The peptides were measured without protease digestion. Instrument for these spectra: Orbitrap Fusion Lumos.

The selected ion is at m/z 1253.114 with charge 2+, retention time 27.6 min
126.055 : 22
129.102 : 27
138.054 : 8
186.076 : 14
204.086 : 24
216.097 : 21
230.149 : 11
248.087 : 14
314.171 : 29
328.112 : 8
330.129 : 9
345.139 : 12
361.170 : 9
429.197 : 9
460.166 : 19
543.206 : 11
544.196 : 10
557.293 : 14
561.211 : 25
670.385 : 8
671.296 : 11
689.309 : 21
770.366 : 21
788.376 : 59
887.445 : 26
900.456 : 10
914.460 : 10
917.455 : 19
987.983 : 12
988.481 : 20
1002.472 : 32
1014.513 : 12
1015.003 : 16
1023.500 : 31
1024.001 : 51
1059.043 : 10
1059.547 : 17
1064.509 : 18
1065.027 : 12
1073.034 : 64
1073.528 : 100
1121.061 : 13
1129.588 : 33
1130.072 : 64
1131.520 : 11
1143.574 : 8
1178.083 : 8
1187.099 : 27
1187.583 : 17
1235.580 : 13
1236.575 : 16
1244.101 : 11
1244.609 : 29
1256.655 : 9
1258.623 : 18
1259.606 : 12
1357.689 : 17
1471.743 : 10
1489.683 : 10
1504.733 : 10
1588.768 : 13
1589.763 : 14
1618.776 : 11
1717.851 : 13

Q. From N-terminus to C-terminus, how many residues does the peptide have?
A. 22 amino acid residues.

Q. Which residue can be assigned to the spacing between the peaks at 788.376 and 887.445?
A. Taking the difference yields 99.069, in agreement with valine (V), residue mass 99.068.

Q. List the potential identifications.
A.
#1 TNEDTKVVDETKEVKEEAVIND, 99%

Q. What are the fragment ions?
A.
248.087,y2
361.170,y3
917.455,y8
1618.776,y14
1717.851,y15
216.097,b2
345.139,b3
460.166,b4
561.211,b5
689.309,b6
788.376,b7
887.445,b8
1002.472,b9
1131.520,b10
1588.768,b14
987.983,b17^2
1023.500,b18^2
1073.034,b19^2
1357.689,y12-NH3
900.456,y16-NH3^2
328.112,b3-NH3
543.206,b5-H2O
671.296,b6-H2O
770.366,b7-H2O
914.460,b16-H2O^2
1064.509,b19-NH3^2
1121.061,b20-NH3^2
1178.083,b21-NH3^2
1244.101,p-H2O^2
1244.609,p-NH3^2
230.149,internal-TK
314.171,internal-VVD
330.129,internal-EEA
429.197,internal-EEAV
988.481,b17^2+i
1024.001,b18^2+i
1073.528,b19^2+i
1589.763,b14+i

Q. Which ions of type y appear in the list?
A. y2, y3, y8, y14 and y15.

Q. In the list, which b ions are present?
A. b2, b3, b4, b5, b6, b7, b8, b9, b10, b14, b17, b18 and b19.

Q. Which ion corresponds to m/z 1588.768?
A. m/z 1588.768 is identified as b14, representing the first 14 residues (TNEDTKVVDETKEV), charge 1+.

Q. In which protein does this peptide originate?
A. Failed axon connections (LOC108254655, A0A3Q0IJ25), residues 2 to 23.